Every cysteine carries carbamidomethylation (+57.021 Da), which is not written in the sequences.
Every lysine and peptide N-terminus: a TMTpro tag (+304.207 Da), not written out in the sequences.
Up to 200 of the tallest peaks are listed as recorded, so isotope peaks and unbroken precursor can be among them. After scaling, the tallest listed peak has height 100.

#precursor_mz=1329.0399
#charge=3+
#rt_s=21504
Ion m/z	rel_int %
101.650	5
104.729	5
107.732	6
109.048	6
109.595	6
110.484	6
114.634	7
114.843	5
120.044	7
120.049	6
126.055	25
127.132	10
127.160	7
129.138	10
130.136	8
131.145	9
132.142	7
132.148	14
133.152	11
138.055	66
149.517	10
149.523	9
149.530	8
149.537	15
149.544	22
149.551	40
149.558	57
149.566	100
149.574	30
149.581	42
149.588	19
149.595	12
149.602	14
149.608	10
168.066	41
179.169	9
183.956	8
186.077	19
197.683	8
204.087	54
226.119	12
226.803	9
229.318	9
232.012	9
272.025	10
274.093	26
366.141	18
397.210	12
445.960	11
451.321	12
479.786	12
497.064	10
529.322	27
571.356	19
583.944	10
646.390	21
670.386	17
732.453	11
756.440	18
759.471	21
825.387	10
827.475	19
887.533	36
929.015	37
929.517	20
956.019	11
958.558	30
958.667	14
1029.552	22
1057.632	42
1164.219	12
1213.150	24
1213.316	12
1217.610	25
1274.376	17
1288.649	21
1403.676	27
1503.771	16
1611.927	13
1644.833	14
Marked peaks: 127.13 reporter ion, 129.14 reporter ion, 130.14 reporter ion, 131.15 reporter ion, 132.14 reporter ion, 132.15 reporter ion, 133.15 reporter ion, 571.36 y5, 646.39 b4, 756.44 y7, 759.47 b5, 827.48 y8, 887.53 b6, 958.56 b7, 1029.55 y10, 1057.63 b8, 1217.61 y12, 1288.65 y13, 1403.68 y14, 1644.83 y17
Assignment: AQAALQAVNSVQSGNLALAASAAAVDAGMAMAGQSPVLR
Posterior probability: 90%
Mass error: +3.3 ppm
Matched intensity: 26%
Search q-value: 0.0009
Protein: Polypyrimidine tract-binding protein 1 (Ptbp1, P17225)
Taxon: Mus musculus
Residues whose order the peaks leave open: A1-A4, N9-A22, A23-V25, G28-M29, A30-M31, G33-Q34, S35-R39

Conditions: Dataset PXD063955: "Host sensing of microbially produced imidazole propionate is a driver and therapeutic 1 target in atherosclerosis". The biological material was derived from Mus musculus. The proteins underwent trypsin digestion. Tandem mass spectra were obtained on Orbitrap Fusion by means of HCD fragmentation.